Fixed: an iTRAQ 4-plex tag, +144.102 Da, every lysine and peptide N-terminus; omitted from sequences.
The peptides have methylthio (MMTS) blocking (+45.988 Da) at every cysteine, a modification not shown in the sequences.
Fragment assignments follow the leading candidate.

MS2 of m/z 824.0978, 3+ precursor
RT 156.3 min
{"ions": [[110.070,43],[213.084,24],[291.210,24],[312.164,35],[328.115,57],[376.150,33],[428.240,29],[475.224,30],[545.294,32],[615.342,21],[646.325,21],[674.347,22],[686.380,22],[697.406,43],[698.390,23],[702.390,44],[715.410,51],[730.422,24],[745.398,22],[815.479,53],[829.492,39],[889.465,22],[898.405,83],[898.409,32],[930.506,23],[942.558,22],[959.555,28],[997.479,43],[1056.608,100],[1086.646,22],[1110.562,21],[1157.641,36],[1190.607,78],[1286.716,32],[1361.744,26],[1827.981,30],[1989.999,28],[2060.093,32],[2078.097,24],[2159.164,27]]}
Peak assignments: 110.070 Imm-H, 376.150 internal PYD, 475.224 y4-NH3, 646.325 b4, 702.390 y6, 815.479 y7, 898.409 b6, 930.506 y8, 997.479 b7, 1110.562 b8, 1190.607 y10
Top candidate: WVDTHDVLAVPYDIPIPGYR (0.90)
Mods: only the fixed ones
Elemental formula: C114[13C]3H172N27[15N]O31
Mass error: -4.0 ppm
Share of listed intensity explained: 30%
Cleavages seen: 8 of 19
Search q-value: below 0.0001
Precursor neutral mass: 2469.272 Da

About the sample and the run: The analysed material came from Acidithiobacillus ferrooxidans ATCC 53993. Sample conditions: strain: ATCC 53993; material: cells; itraq mix: control (114), adapted to 100 mM CdSO4 (115), 60 min shock in 75 mM CdSO4 (116). Protein cleavage by trypsin. Data acquired on TripleTOF 5600.